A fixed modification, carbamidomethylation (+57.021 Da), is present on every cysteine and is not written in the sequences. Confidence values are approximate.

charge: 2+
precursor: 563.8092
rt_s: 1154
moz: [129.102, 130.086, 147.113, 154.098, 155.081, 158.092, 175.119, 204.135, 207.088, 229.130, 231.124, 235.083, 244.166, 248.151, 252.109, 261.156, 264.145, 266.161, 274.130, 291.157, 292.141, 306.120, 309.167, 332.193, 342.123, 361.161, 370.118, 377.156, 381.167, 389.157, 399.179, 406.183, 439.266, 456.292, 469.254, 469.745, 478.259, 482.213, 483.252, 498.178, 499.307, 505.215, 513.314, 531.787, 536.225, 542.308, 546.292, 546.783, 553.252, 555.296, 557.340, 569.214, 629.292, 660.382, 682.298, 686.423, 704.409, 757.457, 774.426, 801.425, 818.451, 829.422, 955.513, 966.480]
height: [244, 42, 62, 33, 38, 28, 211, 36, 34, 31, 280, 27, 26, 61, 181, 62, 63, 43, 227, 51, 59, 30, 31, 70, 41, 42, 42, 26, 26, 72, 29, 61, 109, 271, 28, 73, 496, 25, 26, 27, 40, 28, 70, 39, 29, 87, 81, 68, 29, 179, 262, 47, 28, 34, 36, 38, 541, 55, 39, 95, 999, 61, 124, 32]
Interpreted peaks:
175.119: y1
456.292: y4
557.340: y5
704.409: y6
818.451: y7
955.513: y8
478.259: y8(2+)
309.167: b2
158.092: y1-NH3
229.130: y2-NH3
439.266: y4-NH3
801.425: y7-NH3
469.254: y8-H2O(2+)
469.745: y8-NH3(2+)
291.157: b2-H2O
292.141: b2-NH3
406.183: b3-NH3
553.252: b4-NH3
555.296: precursor-NH3(2+)
252.109: int(HN)
399.179: int(HNF)
Candidate: [Carbamyl]-KHNFTPLAR
P(correct): 99%
Intensity explained: 61%
From protein: 3-ketoacyl-CoA thiolase, mitochondrial (ACAA2, P42765)
Position in protein: 270-278
Species: Homo sapiens

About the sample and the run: The biological material was derived from Homo sapiens. Sample details: clinical group: histologically normal; time: adult; material: natural killer cells; extract: basic reversed-phase peptide fractionation; method: basic reversed-phase fractionation, LTQ Orbitrap Elite; fraction: 09. The digest was prepared with trypsin. The data were collected using HCD fragmentation.